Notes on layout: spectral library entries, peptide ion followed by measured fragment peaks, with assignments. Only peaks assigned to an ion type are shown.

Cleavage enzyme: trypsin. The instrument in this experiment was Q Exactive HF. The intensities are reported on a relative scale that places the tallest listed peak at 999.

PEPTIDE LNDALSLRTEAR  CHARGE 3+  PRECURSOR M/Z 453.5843
[175.118, 118] <y(1)>
[211.106, 62] <b(2)-17>
[228.133, 58] <b(2)>
[246.154, 507] <y(2)>
[416.733, 253] <y(7)^2+>
[473.275, 356] <y(8)^2+>
[508.793, 669] <y(9)^2+>
[566.306, 774] <y(10)^2+>
[614.816, 364] <y(11)-17^2+>
[623.328, 999] <y(11)^2+>
[815.433, 99] <y(7)-17>
Match probability: 99%